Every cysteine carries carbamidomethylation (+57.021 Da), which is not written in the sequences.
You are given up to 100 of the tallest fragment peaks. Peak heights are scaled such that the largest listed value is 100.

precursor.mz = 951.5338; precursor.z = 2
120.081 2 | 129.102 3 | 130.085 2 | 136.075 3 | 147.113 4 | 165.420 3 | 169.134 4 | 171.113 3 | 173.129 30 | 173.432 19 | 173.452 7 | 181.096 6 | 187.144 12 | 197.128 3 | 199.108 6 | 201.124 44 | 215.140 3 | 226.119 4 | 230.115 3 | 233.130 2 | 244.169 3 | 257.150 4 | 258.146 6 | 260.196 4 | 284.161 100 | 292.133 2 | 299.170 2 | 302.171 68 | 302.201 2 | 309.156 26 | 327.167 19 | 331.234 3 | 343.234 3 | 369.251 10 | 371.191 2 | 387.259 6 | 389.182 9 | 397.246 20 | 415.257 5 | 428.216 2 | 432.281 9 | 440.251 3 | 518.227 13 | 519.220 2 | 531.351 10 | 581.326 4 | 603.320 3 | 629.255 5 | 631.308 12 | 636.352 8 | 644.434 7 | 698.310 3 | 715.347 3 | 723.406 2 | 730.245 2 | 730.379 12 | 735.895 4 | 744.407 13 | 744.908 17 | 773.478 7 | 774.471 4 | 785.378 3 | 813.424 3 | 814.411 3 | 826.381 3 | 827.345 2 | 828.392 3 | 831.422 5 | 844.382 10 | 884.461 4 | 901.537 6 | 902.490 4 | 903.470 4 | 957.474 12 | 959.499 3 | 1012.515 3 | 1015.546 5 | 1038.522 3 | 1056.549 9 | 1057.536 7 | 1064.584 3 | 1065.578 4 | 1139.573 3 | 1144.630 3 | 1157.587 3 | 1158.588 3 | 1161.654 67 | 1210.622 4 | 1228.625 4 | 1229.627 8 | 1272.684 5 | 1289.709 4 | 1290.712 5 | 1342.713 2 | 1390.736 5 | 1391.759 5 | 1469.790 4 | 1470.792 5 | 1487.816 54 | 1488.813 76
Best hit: TVTIPTQPYQEIVTALK (very strong, 99%)
Formula: C87H144N20O27
Monoisotopic mass: 1901.0510 Da
Matched intensity: 77%
Bonds covered: 14 of 16
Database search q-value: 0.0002
Protein match: Wings apart-like protein homolog (Wapl, Q65Z40)
Residues: 617-633
Taxon: Mus musculus
Stretches of unproven order: T1-V2, P5-T6
Identified fragments: y1-H2O = 129.10, y1-NH3 = 130.09, immonium Y = 136.08, y1 = 147.11, int PT-CO = 171.11, a2 = 173.13, int PT-H2O = 181.10, int TI-CO = 187.14, int TI-H2O = 197.13, int PT = 199.11, b2 = 201.12, int TI = 215.14, int QP = 226.12, int TQ = 230.12, y2 = 260.20, b3-H2O = 284.16, b3 = 302.17, int PTQ-H2O = 309.16, int PTQ = 327.17, y3 = 331.23, int QEI = 371.19, a4 = 387.26, int QPY = 389.18, b4-H2O = 397.25, b4 = 415.26, y4 = 432.28, int IPTQ = 440.25, int PYQE = 518.23, y5 = 531.35, y10²⁺ = 581.33, int PYQEI = 631.31, y11-H2O²⁺ = 636.35, y6 = 644.43, b7-H2O = 723.41, int PYQEIV = 730.38, y13-NH3²⁺ = 735.90, y13²⁺ = 744.41, y13²⁺+i = 744.91, y7 = 773.48, y8 = 901.54, y9 = 1064.58, y9+i = 1065.58, y10-NH3 = 1144.63, y10 = 1161.65, y11-NH3 = 1272.68, y11 = 1289.71, y11+i = 1290.71, y13-H2O = 1469.79, b13 = 1470.79, y13 = 1487.82, y13+i = 1488.81

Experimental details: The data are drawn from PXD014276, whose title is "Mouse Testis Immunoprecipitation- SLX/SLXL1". Taxon: Mus musculus. Sample details: material: testis lysate; treatment: SLX/SLXL1 antibody immunoprecipitation. The peptides result from digestion with trypsin. Fragmentation was carried out by HCD.